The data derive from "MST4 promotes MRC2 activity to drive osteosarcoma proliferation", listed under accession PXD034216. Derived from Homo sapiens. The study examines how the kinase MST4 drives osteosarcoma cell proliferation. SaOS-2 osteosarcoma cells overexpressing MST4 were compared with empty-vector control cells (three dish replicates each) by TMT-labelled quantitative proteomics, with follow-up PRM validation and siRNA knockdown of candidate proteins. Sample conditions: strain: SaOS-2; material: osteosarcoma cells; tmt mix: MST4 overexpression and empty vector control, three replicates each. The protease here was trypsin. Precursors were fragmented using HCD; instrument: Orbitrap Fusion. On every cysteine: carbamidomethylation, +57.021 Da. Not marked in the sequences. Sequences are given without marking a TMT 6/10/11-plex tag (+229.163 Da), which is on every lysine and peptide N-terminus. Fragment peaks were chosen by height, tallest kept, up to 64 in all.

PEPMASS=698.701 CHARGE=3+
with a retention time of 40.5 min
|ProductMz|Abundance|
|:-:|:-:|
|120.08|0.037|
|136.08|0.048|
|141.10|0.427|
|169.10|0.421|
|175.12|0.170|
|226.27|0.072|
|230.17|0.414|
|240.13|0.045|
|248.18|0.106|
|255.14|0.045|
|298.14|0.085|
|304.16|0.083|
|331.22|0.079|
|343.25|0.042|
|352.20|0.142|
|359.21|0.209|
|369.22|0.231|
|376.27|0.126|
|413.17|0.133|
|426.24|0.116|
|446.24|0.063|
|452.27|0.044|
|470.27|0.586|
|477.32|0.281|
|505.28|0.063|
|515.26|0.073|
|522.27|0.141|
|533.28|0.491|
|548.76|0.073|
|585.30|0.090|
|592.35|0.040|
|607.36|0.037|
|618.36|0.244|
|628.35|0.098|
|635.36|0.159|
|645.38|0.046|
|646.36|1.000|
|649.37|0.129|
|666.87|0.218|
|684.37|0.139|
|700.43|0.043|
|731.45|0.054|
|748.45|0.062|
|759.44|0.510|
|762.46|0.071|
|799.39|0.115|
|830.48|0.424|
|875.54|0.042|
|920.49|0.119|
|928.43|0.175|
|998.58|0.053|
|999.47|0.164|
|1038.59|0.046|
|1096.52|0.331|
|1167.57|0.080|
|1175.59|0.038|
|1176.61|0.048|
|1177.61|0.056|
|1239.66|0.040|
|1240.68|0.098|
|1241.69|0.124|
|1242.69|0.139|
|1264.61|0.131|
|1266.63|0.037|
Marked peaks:
ion	m/z
int(AP-CO)	141.10
int(AP)	169.10
y1	175.12
cleaved tag	230.17
int(APA)	240.13
y2-NH3	255.14
int(PAE)	298.14
a1	331.22
y3-NH3	352.20
b1	359.21
y3	369.22
int(PAED)	413.17
b2	446.24
y4-H2O	452.27
y4	470.27
a3	505.28
b3-H2O	515.26
b3	533.28
y10²⁺	548.76
y5	585.30
a4	618.36
b4-H2O	628.35
b4	646.36
y6	684.37
a5	731.45
b5	759.44
y7	799.39
b6	830.48
y8	928.43
y9	999.47
y10	1096.52
y11	1167.57
y12	1264.61
Proposed peptides:
#1 ESSIIAPAPAEDVDTPPR	secure, 99%
Modifications: only the fixed ones
Chemical formula: C88[13C]4H149N22[15N]O32
Explained intensity: 73%
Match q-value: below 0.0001
Protein: Histone-lysine N-methyltransferase EZH2 (EZH2, Q15910)
Protein's organism: Homo sapiens
Observed mass: 2093.081 Da